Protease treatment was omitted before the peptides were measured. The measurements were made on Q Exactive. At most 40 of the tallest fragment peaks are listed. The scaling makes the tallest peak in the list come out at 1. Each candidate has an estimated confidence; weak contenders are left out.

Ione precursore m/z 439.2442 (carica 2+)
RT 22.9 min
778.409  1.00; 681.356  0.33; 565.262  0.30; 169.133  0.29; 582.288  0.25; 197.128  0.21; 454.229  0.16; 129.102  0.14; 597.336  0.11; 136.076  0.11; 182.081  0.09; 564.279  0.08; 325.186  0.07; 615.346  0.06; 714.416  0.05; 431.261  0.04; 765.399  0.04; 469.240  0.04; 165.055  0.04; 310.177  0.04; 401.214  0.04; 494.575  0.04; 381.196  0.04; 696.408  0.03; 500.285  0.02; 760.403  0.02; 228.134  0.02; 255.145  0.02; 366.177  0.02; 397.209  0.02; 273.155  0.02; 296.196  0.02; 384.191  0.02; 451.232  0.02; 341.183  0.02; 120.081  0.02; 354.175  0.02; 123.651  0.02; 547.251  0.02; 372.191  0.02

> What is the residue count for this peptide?
The peptide has 8 residues.

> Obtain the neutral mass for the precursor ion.
876.474 Da, where the mass equals 2 times (m/z − 1.00728).

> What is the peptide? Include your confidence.
VPVQGSKY (confidence 0.99)

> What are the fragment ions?
Y immonium: 136.076
a2: 169.133
y1: 182.081
b2: 197.128
int VQ: 228.134
int GSK-H2O: 255.145
int GSK: 273.155
b3: 296.196
y2: 310.177
int PVQ: 325.186
y6++: 341.183
int VQGS: 372.191
y7-NH3++: 381.196
y3: 397.209
int QGSK: 401.214
y4: 454.229
int PVQGS: 469.240
y5-H2O: 564.279
y5-NH3: 565.262
y5: 582.288
int PVQGSK: 597.336
y6: 681.356
b7: 696.408
y7-H2O: 760.403
y7: 778.409

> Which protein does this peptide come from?
Y-box-binding protein 1 (YBX1, P67809), residues 131 to 138.

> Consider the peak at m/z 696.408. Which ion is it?
The ion observed at m/z 696.408 is b7. It represents the first 7 residues (VPVQGSK), charge 1+.

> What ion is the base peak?
The identity of the m/z 778.409 peak is y7: the last 7 residues (PVQGSKY), charge 1+.